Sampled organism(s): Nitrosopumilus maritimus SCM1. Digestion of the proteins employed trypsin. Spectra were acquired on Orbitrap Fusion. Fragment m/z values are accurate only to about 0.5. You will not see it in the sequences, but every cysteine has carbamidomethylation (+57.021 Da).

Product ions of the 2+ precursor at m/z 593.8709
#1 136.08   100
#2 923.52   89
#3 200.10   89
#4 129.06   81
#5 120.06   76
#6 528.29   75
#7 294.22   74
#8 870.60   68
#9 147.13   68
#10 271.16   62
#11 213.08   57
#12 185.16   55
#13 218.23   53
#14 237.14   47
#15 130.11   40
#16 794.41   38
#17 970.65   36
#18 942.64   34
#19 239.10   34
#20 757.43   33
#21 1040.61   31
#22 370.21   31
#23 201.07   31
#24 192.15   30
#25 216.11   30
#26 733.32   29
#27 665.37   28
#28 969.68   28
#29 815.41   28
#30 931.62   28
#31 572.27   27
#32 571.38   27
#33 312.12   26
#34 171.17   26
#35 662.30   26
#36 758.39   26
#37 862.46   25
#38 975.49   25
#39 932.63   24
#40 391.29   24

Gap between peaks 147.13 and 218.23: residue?
The gap equals 71.10 and corresponds to alanine (A), which has a residue mass of 71.04.

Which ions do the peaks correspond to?
y1 (147.13), y2 (218.23), y9 (931.62), b7 (757.43), b8 (870.60), b9 (969.68), b10 (1040.61), y1-H2O (129.06), y2-H2O (200.10), b2-NH3 (239.10), y6-NH3 or a5 (571.38), imm. F (120.06)

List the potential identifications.
VRPFVTGIVAK - near certain

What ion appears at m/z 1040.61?
The signal at m/z 1040.61 is annotated b10: the first 10 residues (VRPFVTGIVA), charge 1+.

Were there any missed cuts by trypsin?
None.

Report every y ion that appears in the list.
y1, y2 and y9.

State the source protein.
phenylalanine--tRNA ligase (Nmar_1488, A9A4T0), residues 95 to 105.